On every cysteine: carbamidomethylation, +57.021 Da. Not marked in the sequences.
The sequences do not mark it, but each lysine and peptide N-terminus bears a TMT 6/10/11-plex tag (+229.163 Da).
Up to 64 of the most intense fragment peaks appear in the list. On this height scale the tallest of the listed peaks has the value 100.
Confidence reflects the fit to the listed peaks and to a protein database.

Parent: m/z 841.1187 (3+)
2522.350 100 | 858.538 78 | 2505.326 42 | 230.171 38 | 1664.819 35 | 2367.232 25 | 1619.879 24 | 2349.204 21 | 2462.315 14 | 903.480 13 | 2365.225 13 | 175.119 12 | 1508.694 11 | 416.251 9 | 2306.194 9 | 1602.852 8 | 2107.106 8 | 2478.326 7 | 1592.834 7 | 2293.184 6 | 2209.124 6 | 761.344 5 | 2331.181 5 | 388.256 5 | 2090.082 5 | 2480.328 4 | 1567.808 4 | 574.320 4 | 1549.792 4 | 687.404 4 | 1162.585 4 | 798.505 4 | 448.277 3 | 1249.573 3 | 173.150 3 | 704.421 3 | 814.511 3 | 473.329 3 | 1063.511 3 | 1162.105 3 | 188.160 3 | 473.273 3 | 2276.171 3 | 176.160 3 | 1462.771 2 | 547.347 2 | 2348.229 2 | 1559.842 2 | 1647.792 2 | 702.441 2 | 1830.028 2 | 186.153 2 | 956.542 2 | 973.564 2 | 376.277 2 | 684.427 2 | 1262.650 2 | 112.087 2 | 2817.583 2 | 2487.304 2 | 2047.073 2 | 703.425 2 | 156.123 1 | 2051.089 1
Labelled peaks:
imm(R-NH3)	112.087
y1	175.119
intact tag	230.171
a1	388.256
b1	416.251
b2	473.273
b3	574.320
internal PQTK	684.427
b4	687.404
y5	858.538
b6	903.480
y6-NH3	956.542
y6	973.564
b7	1063.511
b8	1162.585
Ranked matches:
1) WGTLTDCVVMRDPQTKR, probability 0.99
Modified residues: only the fixed ones
Precursor error: -0.2 ppm
Explained intensity: 30%
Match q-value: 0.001
Protein: Heterogeneous nuclear ribonucleoprotein A3 (HNRNPA3, P51991)
Protein's organism: Homo sapiens
Measured neutral mass: 2520.334 Da
Order not fixed by the main ion series: T5-D6, V9-R11, P13-K16

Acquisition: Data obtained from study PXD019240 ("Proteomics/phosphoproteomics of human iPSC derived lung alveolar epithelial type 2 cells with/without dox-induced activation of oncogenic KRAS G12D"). The sample analysed here came from Homo sapiens. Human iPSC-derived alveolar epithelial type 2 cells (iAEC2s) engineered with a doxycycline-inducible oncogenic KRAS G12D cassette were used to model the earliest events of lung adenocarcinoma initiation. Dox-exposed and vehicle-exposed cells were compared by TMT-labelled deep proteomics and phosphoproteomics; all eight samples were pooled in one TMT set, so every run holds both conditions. The sample: strain: iPSC line with NKX2-1 GFP and SFTPC tdTomato reporters; material: iPSC-derived alveolar epithelial type 2 cells; genotype: doxycycline-inducible KRAS G12D in AAVS1; extract: whole proteome; tmt mix: doxycycline vs vehicle. Enzyme: trypsin. Note that the instrument was Q Exactive HF-X. Note that fragments of known charge are reported as if singly charged.